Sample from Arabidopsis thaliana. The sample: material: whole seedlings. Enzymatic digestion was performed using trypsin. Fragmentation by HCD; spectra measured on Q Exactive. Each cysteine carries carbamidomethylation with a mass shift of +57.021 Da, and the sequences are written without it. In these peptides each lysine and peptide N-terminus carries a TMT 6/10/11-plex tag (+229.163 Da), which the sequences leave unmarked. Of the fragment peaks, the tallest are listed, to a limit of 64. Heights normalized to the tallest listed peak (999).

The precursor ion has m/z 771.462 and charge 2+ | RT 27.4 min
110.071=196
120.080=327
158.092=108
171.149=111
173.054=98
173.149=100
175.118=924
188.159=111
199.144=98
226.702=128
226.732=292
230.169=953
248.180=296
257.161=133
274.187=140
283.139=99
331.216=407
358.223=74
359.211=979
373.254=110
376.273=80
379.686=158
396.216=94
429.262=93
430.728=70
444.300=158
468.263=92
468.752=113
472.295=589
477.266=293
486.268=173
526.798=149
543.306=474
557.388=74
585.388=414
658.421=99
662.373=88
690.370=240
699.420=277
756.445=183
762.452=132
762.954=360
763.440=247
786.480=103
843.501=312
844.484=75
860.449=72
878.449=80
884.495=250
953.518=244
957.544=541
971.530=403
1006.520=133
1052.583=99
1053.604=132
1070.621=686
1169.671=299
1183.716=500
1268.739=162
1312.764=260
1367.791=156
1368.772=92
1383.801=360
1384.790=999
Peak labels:
175.12 y1
274.19 y2
373.25 y3
658.42 y6
786.48 y7
843.50 y8
957.54 y9
1183.72 y11
359.21 b1
472.30 b2
699.42 b4
756.45 b5
884.50 b6
971.53 b7
1169.67 b9
1268.74 b10
1367.79 b11
158.09 y1-NH3
257.16 y2-NH3
953.52 b7-H2O
1052.58 b8-H2O
331.22 a1
444.30 a2
557.39 a3
762.45 parent-H2O++
762.95 parent-NH3++
171.15 internal VV-CO
199.14 internal VV
230.17 cleaved tag
1368.77 b11 isotope
Matches:
1) ELLNGQSVVVVR, probability 0.99
Modified residues: only the fixed ones; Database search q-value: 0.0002; Protein match: Large ribosomal subunit protein uL13y (RPL13AB, Q9LRX8); Protein positions: 31-42; Order taken from the database: none